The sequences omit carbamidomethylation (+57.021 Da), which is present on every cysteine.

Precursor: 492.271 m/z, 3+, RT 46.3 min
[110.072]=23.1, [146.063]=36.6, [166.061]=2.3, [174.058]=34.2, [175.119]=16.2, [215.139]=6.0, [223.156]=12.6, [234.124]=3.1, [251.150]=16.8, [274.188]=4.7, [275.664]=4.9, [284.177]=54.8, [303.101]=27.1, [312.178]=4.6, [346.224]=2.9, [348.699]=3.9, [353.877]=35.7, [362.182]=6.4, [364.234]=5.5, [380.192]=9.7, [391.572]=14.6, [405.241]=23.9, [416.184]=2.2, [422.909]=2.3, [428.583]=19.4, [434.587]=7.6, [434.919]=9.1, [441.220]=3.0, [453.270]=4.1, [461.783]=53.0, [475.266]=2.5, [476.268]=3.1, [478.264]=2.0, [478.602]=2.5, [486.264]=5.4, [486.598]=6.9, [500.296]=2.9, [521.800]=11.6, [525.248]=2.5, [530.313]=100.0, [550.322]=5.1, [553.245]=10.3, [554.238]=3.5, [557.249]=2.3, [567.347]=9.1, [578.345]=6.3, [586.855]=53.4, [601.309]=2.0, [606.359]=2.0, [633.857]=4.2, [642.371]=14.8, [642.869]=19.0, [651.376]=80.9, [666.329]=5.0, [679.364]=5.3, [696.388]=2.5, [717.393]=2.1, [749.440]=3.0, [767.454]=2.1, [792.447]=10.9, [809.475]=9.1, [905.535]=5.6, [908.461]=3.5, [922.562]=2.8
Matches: {"[+42.0106]-MELHILEHRVR": "high, 99%"}
Elemental formula: C64H107N21O17S
Theoretical neutral mass: 1473.7875 Da
Explained intensity: 91%
Backbone bonds with an ion: 9 of 10
Observed mass: 1473.791 Da
Order not fixed by the main ion series: H8-R9
Ion assignments: 110.072 imm(H); 146.063 a1; 174.058 b1; 175.119 y1; 223.156 int. LH-CO; 251.150 int. LH; 274.188 y2; 275.664 y4-NH3++; 284.177 y4++; 303.101 b2; 348.699 y5++; 353.877 y8+++; 362.182 int. ELH-H2O; 364.234 int. LHI; 380.192 int. ELH; 391.572 y9+++; 405.241 y6++; 416.184 b3; 434.587 y10+++; 434.919 y10+++ isotope; 453.270 y7-NH3++; 461.783 y7++; 486.264 precursor-H2O+++; 486.598 precursor-NH3+++; 521.800 y8-NH3++; 525.248 a4; 530.313 y8++; 550.322 y4-NH3; 553.245 b4; 567.347 y4; 578.345 y9-NH3++; 586.855 y9++; 601.309 b9++; 642.371 y10-H2O++; 642.869 y10-NH3++; 651.376 y10++; 666.329 b5; 679.364 y5-NH3; 696.388 y5; 792.447 y6-NH3; 809.475 y6; 905.535 y7-NH3; 908.461 b7; 922.562 y7

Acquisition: Taxon: Homo sapiens. Digestion: trypsin. Peptides were fragmented with HCD.